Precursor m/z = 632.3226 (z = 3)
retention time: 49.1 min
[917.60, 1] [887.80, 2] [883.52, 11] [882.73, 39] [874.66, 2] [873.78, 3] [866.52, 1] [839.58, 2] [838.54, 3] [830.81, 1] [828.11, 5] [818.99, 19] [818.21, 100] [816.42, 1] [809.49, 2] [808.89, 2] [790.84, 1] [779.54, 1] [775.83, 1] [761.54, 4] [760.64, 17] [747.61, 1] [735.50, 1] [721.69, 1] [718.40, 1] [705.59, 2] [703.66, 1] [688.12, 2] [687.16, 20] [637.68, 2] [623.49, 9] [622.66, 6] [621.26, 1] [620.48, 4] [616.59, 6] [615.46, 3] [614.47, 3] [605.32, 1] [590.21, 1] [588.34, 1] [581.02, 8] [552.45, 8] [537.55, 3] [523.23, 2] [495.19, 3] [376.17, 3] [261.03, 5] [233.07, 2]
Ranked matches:
  MEDFVISGVTLNKNEAK (prob. 0.99)
PTMs: none
Chemical formula: C82H135N21O28S
Monoisotopic mass: 1893.9506 Da
Precursor mass error: -2.4 ppm
Intensity explained: 62%
Cleavages seen: 6 of 16
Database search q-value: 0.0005
Neutral mass: 1893.946 Da
Labelled peaks: a2 (233.07) | b2 (261.03) | b3 (376.17) | a4 (495.19) | y10++ (537.55) | y11++ (581.02) | y13++ (687.16) | y14++ (760.64) | y15++ (818.21) | y16++ (882.73)

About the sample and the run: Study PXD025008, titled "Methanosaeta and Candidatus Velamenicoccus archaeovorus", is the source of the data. Sample conditions: run type: fraction series; organism: Methanosaeta and Candidatus Velamenicoccus archaeovorus (enrichment culture); material: cells; medium: methanogenic medium with limonene as carbon source; fraction: gel slice 10. Protease used: trypsin. Run on LTQ Orbitrap Velos, fragmented with CID. Fragments were measured at unit resolution, so match them within 0.5 m/z.